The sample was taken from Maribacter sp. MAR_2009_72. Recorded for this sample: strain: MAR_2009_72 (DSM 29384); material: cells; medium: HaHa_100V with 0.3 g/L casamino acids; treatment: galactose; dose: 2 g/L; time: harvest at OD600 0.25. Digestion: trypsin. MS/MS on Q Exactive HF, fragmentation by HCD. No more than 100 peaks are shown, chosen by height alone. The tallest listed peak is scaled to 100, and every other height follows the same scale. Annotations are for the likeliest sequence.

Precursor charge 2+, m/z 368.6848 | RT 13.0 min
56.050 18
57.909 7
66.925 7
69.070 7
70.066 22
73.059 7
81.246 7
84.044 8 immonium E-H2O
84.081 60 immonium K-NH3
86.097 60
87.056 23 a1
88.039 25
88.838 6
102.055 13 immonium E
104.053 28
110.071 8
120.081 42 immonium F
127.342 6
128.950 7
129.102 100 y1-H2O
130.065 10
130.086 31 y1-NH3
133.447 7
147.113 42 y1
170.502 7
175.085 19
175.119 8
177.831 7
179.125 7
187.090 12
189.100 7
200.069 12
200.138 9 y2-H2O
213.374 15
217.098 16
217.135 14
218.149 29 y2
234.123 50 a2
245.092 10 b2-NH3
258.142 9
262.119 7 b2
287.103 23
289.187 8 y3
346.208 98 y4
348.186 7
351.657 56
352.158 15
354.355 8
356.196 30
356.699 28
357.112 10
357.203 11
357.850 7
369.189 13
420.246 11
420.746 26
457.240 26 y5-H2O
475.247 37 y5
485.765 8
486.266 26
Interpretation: NFEGAAK
How sure: very high
PTMs: none
Chemical formula: C32H49N9O11
Calculated mass: 735.3552 Da
Precursor error: -0.1 ppm
Neutral mass: 735.355 Da
Order not shown by the fragments: N1-F2